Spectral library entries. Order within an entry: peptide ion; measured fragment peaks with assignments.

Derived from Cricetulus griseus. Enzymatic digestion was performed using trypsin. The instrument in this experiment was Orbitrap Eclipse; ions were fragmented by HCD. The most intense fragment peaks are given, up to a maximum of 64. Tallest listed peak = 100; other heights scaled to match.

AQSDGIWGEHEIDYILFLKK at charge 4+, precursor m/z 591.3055
166.050 18
171.111 13 int(GI)
171.789 7
172.108 8 a2
175.072 11 int(SD-CO)
175.118 7
183.075 60 b2-NH3
185.166 9
187.144 15
199.072 9
200.102 58 b2
201.123 12
202.814 7
203.065 17 int(SD)
209.592 7
215.138 10
216.098 7 int(QS)
221.086 10
233.162 9 int(LF-CO)
242.187 12 int(LK)
242.576 7
260.087 58 int(SDG)
261.161 8 int(LF)
275.208 20 y2
314.143 7
327.167 22
345.175 18
371.123 14
388.292 22 y3
423.791 8
507.267 24
520.222 13
535.356 40 y4
569.286 13
640.254 9
648.445 69 y5
675.281 10
709.904 14 y11^2
711.295 13 b13-NH3^2
751.439 12
761.530 13 y6
792.326 12
802.932 50 y13^2
803.925 12
866.458 55
867.361 14
881.438 15
886.962 9 y14-H2O^2
887.468 12 y14-NH3^2
895.975 100 y14^2
924.593 12 y7
981.033 26 y16^2
981.530 35 y16^2+i
995.507 14
1013.525 35
1031.452 12
1038.530 10 y17^2
1039.608 10 y8
1152.695 10 y9
1403.618 12
How sure: 0.99